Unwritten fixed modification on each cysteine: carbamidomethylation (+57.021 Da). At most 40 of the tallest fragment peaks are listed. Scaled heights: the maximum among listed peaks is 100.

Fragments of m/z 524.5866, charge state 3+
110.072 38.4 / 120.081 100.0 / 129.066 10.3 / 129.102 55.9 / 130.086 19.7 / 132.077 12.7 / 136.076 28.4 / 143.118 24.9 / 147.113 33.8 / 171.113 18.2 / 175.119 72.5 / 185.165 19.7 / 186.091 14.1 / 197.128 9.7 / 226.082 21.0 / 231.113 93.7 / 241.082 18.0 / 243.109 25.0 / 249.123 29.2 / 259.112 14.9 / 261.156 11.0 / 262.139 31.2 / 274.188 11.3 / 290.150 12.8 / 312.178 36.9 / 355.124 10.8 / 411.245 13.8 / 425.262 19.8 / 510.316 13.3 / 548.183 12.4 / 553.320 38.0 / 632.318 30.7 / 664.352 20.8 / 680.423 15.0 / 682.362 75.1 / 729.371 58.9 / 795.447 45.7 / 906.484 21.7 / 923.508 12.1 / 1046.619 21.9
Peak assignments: immonium H (110.072); immonium F (120.081); y1 (175.119); internal NQ (243.109); a2 (249.123); y2 (312.178); y3 (425.262); y4 (553.320); y5-H2O (664.352); y5 (682.362); y6 (795.447); y7-NH3 (906.484); y7 (923.508)
Plausible peptides:
#1 EFEENQIEQIHR (99%)
Molecular formula: C67H102N20O24
Precursor mass error: +0.2 ppm
Matched intensity: 46%
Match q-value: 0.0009
Measured neutral mass: 1570.738 Da
Order not fixed by the main ion series: E1-N5

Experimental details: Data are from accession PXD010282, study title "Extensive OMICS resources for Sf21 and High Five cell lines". The study covers Spodoptera frugiperda and Trichoplusia ni. The proteins were cleaved with trypsin. Peaks come from MaxQuant's processed lists, in which most multiply charged fragments are given as 1+.